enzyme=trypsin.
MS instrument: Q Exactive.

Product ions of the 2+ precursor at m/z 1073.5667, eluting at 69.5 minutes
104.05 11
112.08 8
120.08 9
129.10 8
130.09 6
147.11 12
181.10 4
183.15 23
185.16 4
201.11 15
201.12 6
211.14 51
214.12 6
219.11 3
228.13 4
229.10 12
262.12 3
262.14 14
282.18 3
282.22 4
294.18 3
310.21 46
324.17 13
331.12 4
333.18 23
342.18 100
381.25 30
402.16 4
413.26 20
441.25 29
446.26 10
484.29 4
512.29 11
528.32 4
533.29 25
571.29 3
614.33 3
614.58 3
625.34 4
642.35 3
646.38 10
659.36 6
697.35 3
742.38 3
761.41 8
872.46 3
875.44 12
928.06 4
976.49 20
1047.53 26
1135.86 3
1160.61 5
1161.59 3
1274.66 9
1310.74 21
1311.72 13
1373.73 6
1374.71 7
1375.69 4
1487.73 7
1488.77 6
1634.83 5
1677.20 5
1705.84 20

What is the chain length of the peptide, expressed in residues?
20 amino acid residues.

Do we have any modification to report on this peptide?
None.

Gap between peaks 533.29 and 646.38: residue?
The gap comes to 113.09. The residue that fits is leucine or isoleucine (L/I), residue mass 113.08.

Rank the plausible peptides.
#1 MPLVAFNVNLATNDLSIADK	near certain, 99%

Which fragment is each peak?
immonium M 104.05; immonium F 120.08; y1-18 129.10; y1-17 130.09; y1 147.11; int(PL-28) 183.15; a2 201.11; int(LS) 201.12; int(PL) 211.14; int(NV) 214.12; int(AF) 219.11; int(NL) 228.13; b2 229.10; int(FN) 262.12; y2 262.14; int(PLV) 310.21; b3-18 324.17; int(TND) 331.12; y3 333.18; b3 342.18; int(PLVA) 381.25; int(ATND) 402.16; a4 413.26; b4 441.25; y4 446.26; a5 484.29; b5 512.29; int(PLVAF) 528.32; y5 533.29; y6 646.38; b6 659.36; y7 761.41; b8 872.46; y8 875.44; y9 976.49; y10 1047.53; y11 1160.61; y12 1274.66; y13 1373.73; y15 1634.83

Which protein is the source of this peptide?
glutamate formimidoyltransferase (TPE_0827, S5ZYW3, Treponema pedis), residues 180 to 199.

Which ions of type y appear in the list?
y1, y2, y3, y4, y5, y6, y7, y8, y9, y10, y11, y12, y13 and y15.